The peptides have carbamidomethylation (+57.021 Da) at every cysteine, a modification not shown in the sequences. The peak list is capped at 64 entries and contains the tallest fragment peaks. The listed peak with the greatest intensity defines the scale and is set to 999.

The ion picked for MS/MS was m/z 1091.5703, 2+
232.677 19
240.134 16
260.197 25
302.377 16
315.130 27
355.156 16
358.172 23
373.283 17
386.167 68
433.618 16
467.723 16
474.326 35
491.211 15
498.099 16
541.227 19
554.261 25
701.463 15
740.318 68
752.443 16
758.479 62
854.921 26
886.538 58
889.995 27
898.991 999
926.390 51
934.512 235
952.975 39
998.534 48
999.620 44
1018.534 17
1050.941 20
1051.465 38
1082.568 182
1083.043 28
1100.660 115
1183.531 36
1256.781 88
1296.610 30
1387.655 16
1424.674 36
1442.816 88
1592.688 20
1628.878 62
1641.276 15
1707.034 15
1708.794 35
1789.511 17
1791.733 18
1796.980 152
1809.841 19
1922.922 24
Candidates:
1) ADGAAPAGEGEGVTLQGNITLLK, probability 99%
PTMs: none
Calculated mass: 2181.1277 Da
Mass error: -0.8 ppm
Bonds covered: 14 of 22
Observed mass: 2181.126 Da
Stretches of unproven order: A1-D2, G3-A4, P6-A7, G8-E9, G10-E11, G12-V13, N18-I19, L22-K23
Peak identities: 260.197 is y2; 373.283 is y3; 474.326 is y4; 701.463 is y6; 758.479 is y7; 886.538 is y8; 999.620 is y9; 1100.660 is y10; 1256.781 is y12; 1442.816 is y14; 1628.878 is y16; 1796.980 is y18; 898.991 is y18(2+); 934.512 is y19(2+); 998.534 is y21(2+); 315.130 is b4; 386.167 is b5; 554.261 is b7; 740.318 is b9; 926.390 is b11; 1183.531 is b14; 1296.610 is b15; 1424.674 is b16; 1708.794 is b19; 1809.841 is b20; 1922.922 is b21; 889.995 is y18-H2O(2+); 358.172 is a5; 1082.568 is prec-H2O(2+); 1083.043 is prec-NH3(2+); 240.134 is internal AAP; 541.227 is internal PAGEGE

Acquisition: Sample conditions: run type: standard. The fragmentation method was HCD. The peptides are synthetic standards.